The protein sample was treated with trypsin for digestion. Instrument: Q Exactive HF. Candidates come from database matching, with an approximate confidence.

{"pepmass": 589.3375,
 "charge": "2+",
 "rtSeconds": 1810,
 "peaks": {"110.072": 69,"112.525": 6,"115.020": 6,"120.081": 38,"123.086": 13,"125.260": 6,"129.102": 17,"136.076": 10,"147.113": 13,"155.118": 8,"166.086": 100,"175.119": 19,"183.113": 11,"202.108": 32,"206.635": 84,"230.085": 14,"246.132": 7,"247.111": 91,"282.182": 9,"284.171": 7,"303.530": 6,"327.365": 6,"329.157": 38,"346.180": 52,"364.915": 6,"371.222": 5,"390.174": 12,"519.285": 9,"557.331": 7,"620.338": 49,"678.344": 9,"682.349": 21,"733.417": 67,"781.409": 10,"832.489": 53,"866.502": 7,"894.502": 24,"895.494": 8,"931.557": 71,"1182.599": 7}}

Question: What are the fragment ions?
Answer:
* 175.119 = y1 +R
* 519.285 = y5
* 620.338 = y6 +T
* 733.417 = y7 +I
* 832.489 = y8 +V
* 931.557 = y9 +V
* 247.111 = b2 +VM(ox)
* 346.180 = b3 +V
* 183.113 = b2-CH4SO
* 282.182 = b3-CH4SO
* 557.331 = prec-CH4SO^2+

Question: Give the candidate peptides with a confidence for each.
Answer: VM(ox)VVITGVTSR
Assignment confidence: 99%